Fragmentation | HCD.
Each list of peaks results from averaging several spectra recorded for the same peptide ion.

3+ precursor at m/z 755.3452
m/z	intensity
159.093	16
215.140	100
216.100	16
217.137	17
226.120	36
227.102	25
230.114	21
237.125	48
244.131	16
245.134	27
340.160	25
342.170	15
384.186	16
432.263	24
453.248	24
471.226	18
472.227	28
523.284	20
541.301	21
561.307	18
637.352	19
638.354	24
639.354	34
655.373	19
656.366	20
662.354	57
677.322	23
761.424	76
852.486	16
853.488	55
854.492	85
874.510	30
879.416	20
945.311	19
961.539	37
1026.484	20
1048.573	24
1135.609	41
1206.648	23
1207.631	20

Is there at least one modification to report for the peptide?
Yes, modified as follows: glutathionylation on C4.

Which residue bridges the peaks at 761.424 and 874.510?
A gap of 113.086 fits leucine or isoleucine (L/I), residue mass 113.084.

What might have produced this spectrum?
TYGC(gsh)GSAIASSSLVTEWVK [99%]

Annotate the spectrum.
159.093 -> imm W; 216.100 -> internal-GSA; 237.125 -> a2; 432.263 -> y3; 561.307 -> y4; 662.354 -> y5; 761.424 -> y6; 874.510 -> y7; 945.311 -> b7; 961.539 -> y8; 1048.573 -> y9; 1135.609 -> y10; 1206.648 -> y11

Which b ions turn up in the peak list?
b7.

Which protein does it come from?
Iron-sulfur cluster assembly scaffold protein IscU (iscU, P0ACD4), residues 60 to 78.

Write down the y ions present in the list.
y3, y4, y5, y6, y7, y8, y9, y10 and y11.